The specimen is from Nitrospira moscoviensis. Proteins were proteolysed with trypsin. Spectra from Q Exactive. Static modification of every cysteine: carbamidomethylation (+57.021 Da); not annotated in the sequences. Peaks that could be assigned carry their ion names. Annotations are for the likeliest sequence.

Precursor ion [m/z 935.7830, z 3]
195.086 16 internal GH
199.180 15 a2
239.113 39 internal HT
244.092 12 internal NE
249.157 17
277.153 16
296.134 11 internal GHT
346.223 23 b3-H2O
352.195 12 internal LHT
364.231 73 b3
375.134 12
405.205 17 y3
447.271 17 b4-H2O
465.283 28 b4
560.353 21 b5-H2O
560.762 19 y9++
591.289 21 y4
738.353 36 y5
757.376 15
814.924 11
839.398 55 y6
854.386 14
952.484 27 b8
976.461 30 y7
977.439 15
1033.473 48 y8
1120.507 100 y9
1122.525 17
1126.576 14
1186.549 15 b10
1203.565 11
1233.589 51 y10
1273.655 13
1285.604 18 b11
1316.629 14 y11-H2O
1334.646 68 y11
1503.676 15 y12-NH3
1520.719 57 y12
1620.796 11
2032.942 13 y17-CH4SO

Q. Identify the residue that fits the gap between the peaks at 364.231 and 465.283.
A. The residue matching the gap of 101.052 is threonine (T), residue mass 101.048.

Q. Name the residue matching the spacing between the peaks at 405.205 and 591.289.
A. Between the peaks lies a gap of 186.084, matching tryptophan (W), for which the residue mass is 186.079.

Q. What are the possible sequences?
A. LLHTLMNESM[+15.9949]VWTLSGHTFWTER 0.90; alternatively LLHTLM[+15.9949]NESMVWTLSGHTFWTER 0.10
Positional isomers that this scan does not fully resolve.

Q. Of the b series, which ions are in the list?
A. b3, b4, b8, b10 and b11.

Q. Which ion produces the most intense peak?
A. Ion: y9. m/z: 1120.507. Corresponds to the last 9 residues (SGHTFWTER), charge 1+.